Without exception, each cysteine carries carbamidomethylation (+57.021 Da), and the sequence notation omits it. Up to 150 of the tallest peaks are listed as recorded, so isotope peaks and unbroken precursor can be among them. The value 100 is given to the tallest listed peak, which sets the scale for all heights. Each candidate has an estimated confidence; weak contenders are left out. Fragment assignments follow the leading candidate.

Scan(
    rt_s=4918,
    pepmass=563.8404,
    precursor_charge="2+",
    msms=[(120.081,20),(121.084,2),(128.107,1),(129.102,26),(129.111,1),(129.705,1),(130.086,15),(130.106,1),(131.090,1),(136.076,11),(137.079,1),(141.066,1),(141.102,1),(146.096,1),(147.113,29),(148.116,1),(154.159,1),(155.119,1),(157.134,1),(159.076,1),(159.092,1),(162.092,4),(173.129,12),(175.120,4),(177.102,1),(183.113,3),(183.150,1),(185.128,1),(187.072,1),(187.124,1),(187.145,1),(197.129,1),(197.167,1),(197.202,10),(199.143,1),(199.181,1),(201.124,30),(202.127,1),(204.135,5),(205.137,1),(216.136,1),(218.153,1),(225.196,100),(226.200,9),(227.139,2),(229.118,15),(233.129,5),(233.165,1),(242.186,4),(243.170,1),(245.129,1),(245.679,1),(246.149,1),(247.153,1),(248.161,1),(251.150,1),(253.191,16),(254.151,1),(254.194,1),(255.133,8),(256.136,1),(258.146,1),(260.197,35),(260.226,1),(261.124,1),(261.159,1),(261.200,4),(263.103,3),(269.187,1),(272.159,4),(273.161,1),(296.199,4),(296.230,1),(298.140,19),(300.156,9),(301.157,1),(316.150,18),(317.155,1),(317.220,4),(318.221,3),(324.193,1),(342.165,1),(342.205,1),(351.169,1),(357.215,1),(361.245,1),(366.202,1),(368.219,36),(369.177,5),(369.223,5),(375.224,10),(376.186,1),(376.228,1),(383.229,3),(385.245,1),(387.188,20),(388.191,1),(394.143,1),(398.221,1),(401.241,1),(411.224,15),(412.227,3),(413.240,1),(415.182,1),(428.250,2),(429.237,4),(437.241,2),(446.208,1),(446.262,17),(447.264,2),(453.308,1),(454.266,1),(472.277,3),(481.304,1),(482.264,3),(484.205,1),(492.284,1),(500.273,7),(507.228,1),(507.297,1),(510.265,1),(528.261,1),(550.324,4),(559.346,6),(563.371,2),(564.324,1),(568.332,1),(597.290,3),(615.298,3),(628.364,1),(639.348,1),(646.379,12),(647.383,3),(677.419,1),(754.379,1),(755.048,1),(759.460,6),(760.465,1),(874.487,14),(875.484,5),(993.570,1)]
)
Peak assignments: 147.113 y1 +K | 260.197 y2 +L | 375.224 y3 +D | 446.262 y4 +A | 559.346 y5 +I | 646.379 y6 +S | 759.460 y7 +I | 874.487 y8 +D | 253.191 b2 +(+26)-II | 368.219 b3 +D | 481.304 b4 +I | 568.332 b5 +S | 129.102 y1-H2O | 130.086 y1-NH3 | 242.186 y2-H2O | 243.170 y2-NH3 | 357.215 y3-H2O | 428.250 y4-H2O | 429.237 y4-NH3 | 628.364 y6-H2O | 550.324 b5-H2O | 225.196 a2 | 453.308 a4 | 157.134 internal-IA-CO | 159.076 internal-AD-CO | 173.129 internal-IS-CO | 183.113 internal-IS-H2O | 185.128 internal-IA | 187.072 internal-AD | 201.124 internal-IS | 229.118 internal-ID | 254.151 internal-SIA-H2O | 272.159 internal-SIA | 298.140 internal-DIS-H2O | 300.156 internal-IAD | 316.150 internal-DIS | 342.205 internal-IDI | 385.245 internal-ISIA | 387.188 internal-SIAD | 413.240 internal-IADL | 131.090 y1-NH3 isotope | 148.116 y1 isotope | 202.127 internal-IS isotope | 226.200 a2 isotope | 254.194 b2 isotope | 273.161 internal-SIA isotope | 301.157 internal-IAD isotope | 317.155 internal-DIS isotope | 369.223 b3 isotope | 376.228 y3 isotope | 388.191 internal-SIAD isotope | 447.264 y4 isotope | 647.383 y6 isotope | 760.465 y7 isotope | 875.484 y8 isotope
Rank 1: (+26)-IIDISIADLK
Reliability: good
Modifications: an acetaldehyde adduct on the N-terminus; Intensity explained: 73%; Bonds covered: 8 of 9; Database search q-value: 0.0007; From protein: Transcription elongation factor GreA (greA, Q73J81); Residues: 892-901; Protein's organism: Treponema denticola; Observed mass: 1125.666 Da; Order not fixed by the main ion series: I1-I2

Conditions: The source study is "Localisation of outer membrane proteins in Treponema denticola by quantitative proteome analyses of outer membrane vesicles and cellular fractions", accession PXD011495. The specimen is from Treponema denticola ATCC 35405. Conditions of this sample: strain: ATCC 35405. Enzyme: trypsin. Acquired on Q Exactive with HCD.